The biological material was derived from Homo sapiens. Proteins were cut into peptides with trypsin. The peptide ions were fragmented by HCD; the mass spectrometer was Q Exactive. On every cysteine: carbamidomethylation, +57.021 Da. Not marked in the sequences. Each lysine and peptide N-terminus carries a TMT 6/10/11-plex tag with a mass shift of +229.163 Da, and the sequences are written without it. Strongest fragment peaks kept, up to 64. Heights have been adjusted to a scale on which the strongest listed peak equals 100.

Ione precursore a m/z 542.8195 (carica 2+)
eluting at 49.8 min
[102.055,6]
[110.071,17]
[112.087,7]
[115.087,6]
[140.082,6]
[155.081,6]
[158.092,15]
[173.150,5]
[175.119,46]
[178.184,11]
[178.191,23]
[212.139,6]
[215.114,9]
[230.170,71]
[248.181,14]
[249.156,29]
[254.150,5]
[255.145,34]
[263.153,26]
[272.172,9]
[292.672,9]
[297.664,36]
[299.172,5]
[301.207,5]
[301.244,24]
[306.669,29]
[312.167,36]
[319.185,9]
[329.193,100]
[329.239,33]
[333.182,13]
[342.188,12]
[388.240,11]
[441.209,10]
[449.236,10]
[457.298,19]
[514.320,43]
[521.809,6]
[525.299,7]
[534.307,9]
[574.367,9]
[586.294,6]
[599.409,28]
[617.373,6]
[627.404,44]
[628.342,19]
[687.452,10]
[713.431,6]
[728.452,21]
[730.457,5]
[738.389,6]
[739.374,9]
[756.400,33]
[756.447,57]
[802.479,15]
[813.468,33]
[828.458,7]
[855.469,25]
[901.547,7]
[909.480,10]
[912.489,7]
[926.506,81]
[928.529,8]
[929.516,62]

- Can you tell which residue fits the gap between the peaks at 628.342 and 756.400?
  Gap of 128.058 observed, consistent with residue mass 128.059 for glutamine (Q).

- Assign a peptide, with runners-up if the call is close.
  VQGLEGPR
Estimated confidence: high

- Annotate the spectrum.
  102.055  imm E
112.087  imm R-NH3
155.081  int GP
158.092  y1-NH3
175.119  y1
230.170  cleaved tag
255.145  y2-NH3
272.172  y2
299.172  int QGL
301.244  a1
312.167  y3-NH3
329.193  y3
329.239  b1
441.209  y4-NH3
457.298  b2
514.320  b3
534.307  prec-NH3++
599.409  a4
627.404  b4
628.342  y6
728.452  a5
738.389  y7-H2O
739.374  y7-NH3
756.400  y7
756.447  b5
813.468  b6